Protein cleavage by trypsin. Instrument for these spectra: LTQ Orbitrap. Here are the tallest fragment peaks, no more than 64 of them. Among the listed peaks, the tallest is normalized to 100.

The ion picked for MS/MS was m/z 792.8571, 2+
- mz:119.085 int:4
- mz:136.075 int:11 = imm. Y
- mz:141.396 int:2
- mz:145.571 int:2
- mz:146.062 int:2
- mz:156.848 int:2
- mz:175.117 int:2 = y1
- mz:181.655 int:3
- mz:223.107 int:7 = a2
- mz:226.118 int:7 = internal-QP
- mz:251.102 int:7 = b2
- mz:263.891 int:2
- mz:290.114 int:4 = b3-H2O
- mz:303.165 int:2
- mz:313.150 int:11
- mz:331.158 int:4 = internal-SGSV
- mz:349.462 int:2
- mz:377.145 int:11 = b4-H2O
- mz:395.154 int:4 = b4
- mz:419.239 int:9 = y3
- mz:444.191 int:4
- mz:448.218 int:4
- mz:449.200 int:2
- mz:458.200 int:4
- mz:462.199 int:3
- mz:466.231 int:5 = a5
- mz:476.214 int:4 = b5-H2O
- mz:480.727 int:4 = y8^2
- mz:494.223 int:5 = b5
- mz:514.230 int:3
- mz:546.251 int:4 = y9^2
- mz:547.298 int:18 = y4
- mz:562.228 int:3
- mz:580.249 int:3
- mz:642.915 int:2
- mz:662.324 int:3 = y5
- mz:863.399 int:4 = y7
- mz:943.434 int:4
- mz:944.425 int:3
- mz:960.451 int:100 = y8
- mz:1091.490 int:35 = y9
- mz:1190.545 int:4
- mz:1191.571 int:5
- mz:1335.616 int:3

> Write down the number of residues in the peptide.
Length: 14 residues.

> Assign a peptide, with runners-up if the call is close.
YSGSVMPNSDQPFR 99%